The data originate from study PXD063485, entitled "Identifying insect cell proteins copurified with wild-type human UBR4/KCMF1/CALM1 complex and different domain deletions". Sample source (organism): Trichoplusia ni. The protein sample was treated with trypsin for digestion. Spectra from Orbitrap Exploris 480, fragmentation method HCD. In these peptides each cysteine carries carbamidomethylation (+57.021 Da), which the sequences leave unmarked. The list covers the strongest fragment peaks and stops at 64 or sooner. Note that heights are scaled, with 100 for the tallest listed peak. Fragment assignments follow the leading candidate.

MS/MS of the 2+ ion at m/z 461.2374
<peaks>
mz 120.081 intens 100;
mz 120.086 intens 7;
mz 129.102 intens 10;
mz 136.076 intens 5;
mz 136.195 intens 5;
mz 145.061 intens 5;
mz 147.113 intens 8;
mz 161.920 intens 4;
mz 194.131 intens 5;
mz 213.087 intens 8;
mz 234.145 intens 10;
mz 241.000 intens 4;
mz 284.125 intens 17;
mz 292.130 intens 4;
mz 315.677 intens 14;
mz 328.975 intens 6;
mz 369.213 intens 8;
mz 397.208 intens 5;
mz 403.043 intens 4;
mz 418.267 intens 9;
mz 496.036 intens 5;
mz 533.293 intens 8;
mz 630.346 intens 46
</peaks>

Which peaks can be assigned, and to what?
  147.11 y(1) +K
  234.15 y(2) +S
  418.27 y(4) +AI
  533.29 y(5) +D
  630.35 y(6) +P
  315.68 y(6)^2+
  145.06 b(2) +SG
  292.13 b(3) +F
  129.10 y(1)-H2O
  213.09 internal-PD
  284.13 internal-PDA
  397.21 internal-PDAI
  120.08 immonium F

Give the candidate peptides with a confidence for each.
SGFPDAISK
Confidence: confident